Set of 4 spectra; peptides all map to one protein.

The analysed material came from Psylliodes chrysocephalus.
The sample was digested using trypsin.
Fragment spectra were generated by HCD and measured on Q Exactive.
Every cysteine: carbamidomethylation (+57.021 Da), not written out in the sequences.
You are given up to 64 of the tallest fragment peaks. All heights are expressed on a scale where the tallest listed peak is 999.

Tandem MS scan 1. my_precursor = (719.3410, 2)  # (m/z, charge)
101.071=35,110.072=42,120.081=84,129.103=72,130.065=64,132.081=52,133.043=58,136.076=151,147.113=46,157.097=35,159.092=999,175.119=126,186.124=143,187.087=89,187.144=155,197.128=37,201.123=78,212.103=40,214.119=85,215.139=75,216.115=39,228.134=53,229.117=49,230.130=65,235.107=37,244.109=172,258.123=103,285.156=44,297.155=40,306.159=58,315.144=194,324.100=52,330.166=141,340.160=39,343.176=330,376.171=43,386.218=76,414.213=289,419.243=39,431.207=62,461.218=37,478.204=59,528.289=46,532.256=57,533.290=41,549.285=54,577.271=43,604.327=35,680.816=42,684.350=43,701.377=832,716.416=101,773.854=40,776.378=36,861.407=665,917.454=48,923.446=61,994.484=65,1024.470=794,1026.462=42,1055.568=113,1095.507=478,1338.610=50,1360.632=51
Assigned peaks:
m/z 175.12: y1
m/z 306.16: y2
m/z 419.24: y3
m/z 533.29: y4
m/z 604.33: y5
m/z 701.38: y6
m/z 861.41: y7
m/z 431.21: y7++
m/z 1024.47: y8
m/z 1095.51: y9
m/z 1338.61: y11
m/z 157.10: b2
m/z 343.18: b3
m/z 414.21: b4
m/z 577.27: b5
m/z 684.35: y6-NH3
m/z 129.10: a2
m/z 386.22: a4
m/z 549.29: a5
m/z 228.13: internal NL
m/z 230.13: internal WA-CO
m/z 235.11: internal AY
m/z 244.11: internal GW
m/z 258.12: internal WA
m/z 315.14: internal GWA
m/z 324.10: internal YC
m/z 133.04: immonium C(cam)
m/z 136.08: immonium Y
m/z 159.09: immonium W
Plausible peptides: {"VGWAYCPANLMR": "99%"}

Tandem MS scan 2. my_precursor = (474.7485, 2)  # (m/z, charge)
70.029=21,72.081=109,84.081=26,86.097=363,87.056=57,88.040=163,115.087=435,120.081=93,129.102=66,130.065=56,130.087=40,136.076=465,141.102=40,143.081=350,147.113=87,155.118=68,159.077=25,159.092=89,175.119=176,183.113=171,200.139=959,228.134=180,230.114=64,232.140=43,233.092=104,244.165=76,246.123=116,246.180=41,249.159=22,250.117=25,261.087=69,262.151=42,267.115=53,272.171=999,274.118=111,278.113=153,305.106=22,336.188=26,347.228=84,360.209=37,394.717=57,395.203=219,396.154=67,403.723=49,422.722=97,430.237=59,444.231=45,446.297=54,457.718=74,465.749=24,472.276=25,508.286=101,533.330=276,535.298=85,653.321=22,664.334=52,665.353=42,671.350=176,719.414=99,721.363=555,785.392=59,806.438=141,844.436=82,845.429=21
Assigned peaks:
m/z 175.12: y1
m/z 535.30: y4
m/z 664.33: y5
m/z 721.36: y6
m/z 228.13: b2
m/z 87.06: a1
m/z 200.14: a2
m/z 72.08: immonium V
m/z 86.10: immonium L/I
m/z 120.08: immonium F
Plausible peptides: {"NLGENFVR": "98%"}
Probably mixed in: AASWSVTVK (2+), giving b2 143.08, y1 147.11, b3 230.11, y2 246.18, y3 347.23, y4 446.30, y5 533.33, y7 806.44

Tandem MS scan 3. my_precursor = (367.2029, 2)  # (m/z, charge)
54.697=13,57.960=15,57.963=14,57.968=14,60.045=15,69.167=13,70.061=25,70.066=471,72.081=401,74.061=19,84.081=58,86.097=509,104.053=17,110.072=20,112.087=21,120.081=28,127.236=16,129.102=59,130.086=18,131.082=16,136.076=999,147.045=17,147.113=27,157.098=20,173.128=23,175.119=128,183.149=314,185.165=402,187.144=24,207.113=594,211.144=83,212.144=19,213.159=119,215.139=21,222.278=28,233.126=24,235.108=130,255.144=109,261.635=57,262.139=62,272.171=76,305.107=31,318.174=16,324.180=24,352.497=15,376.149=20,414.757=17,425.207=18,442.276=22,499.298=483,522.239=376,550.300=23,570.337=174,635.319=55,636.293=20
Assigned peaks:
m/z 175.12: y1
m/z 272.17: y2
m/z 442.28: y4
m/z 499.30: y5
m/z 570.34: y6
m/z 235.11: b2
m/z 255.14: y2-NH3
m/z 207.11: a2
m/z 183.15: internal IP-CO
m/z 211.14: internal IP
m/z 70.07: immonium P
m/z 86.10: immonium L/I
m/z 112.09: immonium R-NH3
m/z 136.08: immonium Y
Plausible peptides: {"YAGGIPR": "98%"}

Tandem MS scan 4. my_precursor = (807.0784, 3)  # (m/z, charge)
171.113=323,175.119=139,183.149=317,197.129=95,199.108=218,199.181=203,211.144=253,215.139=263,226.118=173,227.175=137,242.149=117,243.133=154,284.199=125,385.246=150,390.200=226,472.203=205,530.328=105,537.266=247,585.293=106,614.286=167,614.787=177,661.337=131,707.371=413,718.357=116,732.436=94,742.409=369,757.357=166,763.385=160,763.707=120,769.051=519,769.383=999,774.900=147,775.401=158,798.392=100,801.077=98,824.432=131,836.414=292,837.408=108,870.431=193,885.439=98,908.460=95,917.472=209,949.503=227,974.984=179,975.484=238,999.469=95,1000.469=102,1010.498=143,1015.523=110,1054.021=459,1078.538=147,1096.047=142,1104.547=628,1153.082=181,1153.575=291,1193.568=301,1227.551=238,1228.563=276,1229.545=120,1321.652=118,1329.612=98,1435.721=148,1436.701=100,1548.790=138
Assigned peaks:
m/z 390.20: y3
m/z 537.27: y4
m/z 707.37: y6
m/z 836.41: y7
m/z 949.50: y8
m/z 1078.54: y9
m/z 1193.57: y10
m/z 1321.65: y11
m/z 661.34: y11++
m/z 1436.70: y12
m/z 775.40: y13++
m/z 975.48: y16++
m/z 1153.58: y20++
m/z 769.38: y20+++
m/z 211.14: b2
m/z 585.29: b6
m/z 870.43: b8
m/z 885.44: b16++
m/z 1015.52: b18++
m/z 1096.05: y19-H2O++
m/z 183.15: a2
m/z 284.20: a3
m/z 801.08: prec-H2O+++
m/z 472.20: internal PTSAD
Plausible peptides: {"LPTSADWVLDKDELEGLFNEK": "90%"}

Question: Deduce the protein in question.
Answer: Aminotransferase class I/classII large domain-containing protein (PSYICH_LOCUS2442, A0A9P0G679).

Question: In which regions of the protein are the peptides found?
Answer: YAGGIPR (170-176), LPTSADWVLDKDELEGLFNEK (189-209), VGWAYCPANLMR (291-302), NLGENFVR (425-432).

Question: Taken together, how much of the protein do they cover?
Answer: Sequence coverage: 48/457 residues, 11%.